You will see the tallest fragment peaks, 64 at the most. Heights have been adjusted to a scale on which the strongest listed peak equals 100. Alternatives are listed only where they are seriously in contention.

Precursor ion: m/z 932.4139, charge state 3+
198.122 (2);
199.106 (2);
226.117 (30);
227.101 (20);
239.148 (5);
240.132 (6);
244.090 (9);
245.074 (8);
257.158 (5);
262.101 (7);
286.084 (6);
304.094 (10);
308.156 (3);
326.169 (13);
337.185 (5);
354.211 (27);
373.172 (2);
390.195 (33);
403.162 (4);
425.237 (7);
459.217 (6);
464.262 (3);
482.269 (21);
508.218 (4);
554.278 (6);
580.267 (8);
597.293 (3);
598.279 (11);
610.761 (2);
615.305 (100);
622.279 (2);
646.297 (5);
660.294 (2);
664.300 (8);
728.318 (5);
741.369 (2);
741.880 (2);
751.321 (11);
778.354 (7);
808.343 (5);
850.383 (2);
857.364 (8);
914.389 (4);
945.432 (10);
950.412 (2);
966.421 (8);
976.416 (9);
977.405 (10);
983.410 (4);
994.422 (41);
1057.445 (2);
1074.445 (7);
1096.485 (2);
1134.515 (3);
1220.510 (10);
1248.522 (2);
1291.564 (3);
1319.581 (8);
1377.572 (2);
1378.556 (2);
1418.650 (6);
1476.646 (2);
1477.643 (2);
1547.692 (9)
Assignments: no assignments
Potential peptides: unassigned
Observed mass: 2794.220 Da

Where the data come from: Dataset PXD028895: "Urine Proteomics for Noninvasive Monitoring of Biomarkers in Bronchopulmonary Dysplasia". The sample comes from Homo sapiens. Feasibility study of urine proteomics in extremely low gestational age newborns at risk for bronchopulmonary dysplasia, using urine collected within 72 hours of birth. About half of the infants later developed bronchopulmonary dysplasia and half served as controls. Conditions of this sample: material: urine; time: within 72 hours of birth; extract: MStern Blotting tryptic digest. Digestion enzyme: trypsin. Mass spectrometer Q Exactive, fragmentation HCD.